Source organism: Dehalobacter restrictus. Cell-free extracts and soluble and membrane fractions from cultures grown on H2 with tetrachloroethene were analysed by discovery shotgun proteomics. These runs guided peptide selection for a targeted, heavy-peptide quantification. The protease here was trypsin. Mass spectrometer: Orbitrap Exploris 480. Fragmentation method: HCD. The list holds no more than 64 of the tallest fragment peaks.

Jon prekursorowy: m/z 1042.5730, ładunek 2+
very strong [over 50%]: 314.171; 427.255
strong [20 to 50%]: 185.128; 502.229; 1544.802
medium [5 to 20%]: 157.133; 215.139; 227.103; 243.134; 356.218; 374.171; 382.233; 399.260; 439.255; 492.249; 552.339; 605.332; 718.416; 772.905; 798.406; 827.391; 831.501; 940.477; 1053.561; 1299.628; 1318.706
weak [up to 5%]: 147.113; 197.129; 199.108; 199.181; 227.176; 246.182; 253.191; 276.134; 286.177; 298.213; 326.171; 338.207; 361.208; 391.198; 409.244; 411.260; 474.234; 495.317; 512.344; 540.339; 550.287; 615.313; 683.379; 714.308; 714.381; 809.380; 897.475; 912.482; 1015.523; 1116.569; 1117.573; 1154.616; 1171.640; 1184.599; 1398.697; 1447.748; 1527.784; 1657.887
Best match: ALEIIPEFQPDLIIMDVK
Confidence: 0.99
Modifications: none; Calculated mass: 2083.1275 Da; Precursor mass error: +1.9 ppm; Explained intensity: 82%; Cleavages seen: 14 of 17; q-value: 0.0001; Protein: Stage 0 sporulation protein A homolog (GQ588_14435, A0A857DLS0); Order taken from the database: A1-L2, Q9-D11
Interpreted peaks: 314.171 = b3; 427.255 = b4; 1544.802 = y13; 185.128 = b2; 502.229 = int. PEFQ; 399.260 = a4; 157.133 = a2; 243.134 = int. LE; 227.103 = int. PE; 605.332 = y5; 356.218 = int. LEI; 831.501 = y7; 374.171 = int. PEF; 1318.706 = y11; 492.249 = y4; 439.255 = int. PDLI; 215.139 = int. LE-28; 552.339 = int. PDLII; 772.905 = y13^2; 718.416 = y6; 246.182 = y2; 512.344 = a5; 540.339 = b5; 199.108 = int. PE-28; 326.171 = int. PDL; 1154.616 = y10-17; 1171.640 = y10; 474.234 = y4-18; 409.244 = b4-18; 1657.887 = y14; 714.308 = int. PEFQPD; 338.207 = int. LEI-18; 276.134 = int. FQ; 147.113 = y1; 199.181 = int. II-28; 1447.748 = y12; 683.379 = int. PDLIIM; 361.208 = y3; 1527.784 = y13-17; 227.176 = int. II; 286.177 = a3